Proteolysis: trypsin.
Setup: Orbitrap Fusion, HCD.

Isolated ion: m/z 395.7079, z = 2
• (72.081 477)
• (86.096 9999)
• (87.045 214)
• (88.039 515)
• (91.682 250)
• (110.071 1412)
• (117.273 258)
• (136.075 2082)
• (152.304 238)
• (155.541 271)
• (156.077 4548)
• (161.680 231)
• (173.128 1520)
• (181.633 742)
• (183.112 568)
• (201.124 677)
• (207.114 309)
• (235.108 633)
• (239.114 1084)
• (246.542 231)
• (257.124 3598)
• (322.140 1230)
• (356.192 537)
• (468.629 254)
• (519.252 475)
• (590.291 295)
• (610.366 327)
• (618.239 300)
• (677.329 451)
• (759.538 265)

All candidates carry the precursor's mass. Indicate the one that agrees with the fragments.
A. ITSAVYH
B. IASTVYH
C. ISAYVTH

C, peptide ISAYVTH.

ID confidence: 99%
Assignments: Imm-V (72.081), Imm-L/I (86.096), Imm-H (110.071), Imm-Y (136.075), y1 (156.077), a2 (173.128), b2-H2O (183.112), b2 (201.124), int(AY-CO) (207.114), int(AY) (235.108), y2-H2O (239.114), y2 (257.124), int(SAY) (322.140), y3 (356.192), y4 (519.252), y5 (590.291), y6 (677.329)